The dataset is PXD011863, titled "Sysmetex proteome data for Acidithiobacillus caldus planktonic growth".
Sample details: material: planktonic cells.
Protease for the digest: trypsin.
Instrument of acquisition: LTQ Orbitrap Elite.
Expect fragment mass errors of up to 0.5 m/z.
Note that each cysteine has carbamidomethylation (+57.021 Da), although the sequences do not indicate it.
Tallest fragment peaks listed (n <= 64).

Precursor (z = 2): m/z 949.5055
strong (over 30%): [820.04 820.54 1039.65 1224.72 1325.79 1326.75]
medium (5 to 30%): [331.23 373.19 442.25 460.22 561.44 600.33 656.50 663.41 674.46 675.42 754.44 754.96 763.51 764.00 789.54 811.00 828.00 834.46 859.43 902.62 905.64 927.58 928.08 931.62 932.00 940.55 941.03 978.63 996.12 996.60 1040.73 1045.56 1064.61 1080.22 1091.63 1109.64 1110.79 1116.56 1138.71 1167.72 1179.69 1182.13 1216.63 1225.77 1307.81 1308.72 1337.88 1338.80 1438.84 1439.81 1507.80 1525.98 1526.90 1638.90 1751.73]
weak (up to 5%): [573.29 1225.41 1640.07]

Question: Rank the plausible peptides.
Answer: MQISITGQHLDLTEALK
Probability: 0.99

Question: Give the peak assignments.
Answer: 1325.79 y(12) | 1224.72 y(11) | 820.04 y(15)^2 or b(15)^2 | 1326.75 y(12) 13C | 1039.65 y(9) | 940.55 p-H2O^2 | 902.62 y(8) | 763.51 y(14)^2 | 996.60 b(9) | 789.54 y(7) | 1438.84 y(13) or b(13) | 1525.98 y(14) | 674.46 b(6) or y(6) | 811.00 y(15)-H2O^2 or b(15)-H2O^2 | 1040.73 y(9) 13C | 663.41 y(12)^2 | 561.44 y(5) | 1638.90 b(15) | 1526.90 y(14) 13C | 442.25 b(4)-H2O | 460.22 b(4) or y(4) | 1337.88 b(12) | 656.50 y(6)-H2O or b(6)-H2O | 978.63 b(9)-H2O | 1167.72 y(10) | 373.19 b(3) | 859.43 b(8) | 1109.64 b(10) | 1338.80 b(12) 13C | 1307.81 y(12)-H2O | 331.23 y(3) | 1507.80 y(14)-H2O | 1091.63 b(10)-H2O | 1640.07 b(15) 13C | 573.29 b(5)

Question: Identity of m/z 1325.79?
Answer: It is y(12) at m/z 1325.79: the last 12 residues (TGQHLDLTEALK), charge 1+.

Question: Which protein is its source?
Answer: Ribosome hibernation promoting factor (BAE27_07875, A0A1E7YMW1), residues 1 to 17; it is shared, with other genes numbering 1.